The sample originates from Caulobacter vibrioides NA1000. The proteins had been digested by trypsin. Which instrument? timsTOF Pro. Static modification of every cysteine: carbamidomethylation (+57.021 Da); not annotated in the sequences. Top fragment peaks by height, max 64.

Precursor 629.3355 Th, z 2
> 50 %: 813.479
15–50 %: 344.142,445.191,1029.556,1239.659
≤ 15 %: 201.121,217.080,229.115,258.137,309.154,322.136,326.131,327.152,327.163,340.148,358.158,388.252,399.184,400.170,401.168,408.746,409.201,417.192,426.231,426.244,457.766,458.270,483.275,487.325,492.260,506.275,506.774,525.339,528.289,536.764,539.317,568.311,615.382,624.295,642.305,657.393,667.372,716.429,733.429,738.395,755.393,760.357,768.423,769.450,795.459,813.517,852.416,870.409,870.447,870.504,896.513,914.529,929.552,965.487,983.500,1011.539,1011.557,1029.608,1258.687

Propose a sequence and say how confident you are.
DIDTPTQVIQK [99%]

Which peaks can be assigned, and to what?
813.479 y7; 1029.556 y9; 445.191 b4; 344.142 b3; 914.529 y8; 487.325 y4; 716.429 y6; 506.774 y9-NH3++; 388.252 y3; 506.275 y9-H2O++; 667.372 internal PTQVIQ; 539.317 internal PTQVI; 229.115 b2; 795.459 y7-H2O; 457.766 y8++; 426.231 internal PTQV; 201.121 a2; 870.409 b8; 852.416 b8-H2O; 217.080 internal DT; 615.382 y5; 896.513 y8-H2O; 965.487 b9-H2O; 1011.539 y9-H2O; 327.163 internal PTQ; 983.500 b9; 326.131 b3-H2O; 309.154 internal PTQ-H2O

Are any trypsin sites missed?
Zero missed sites.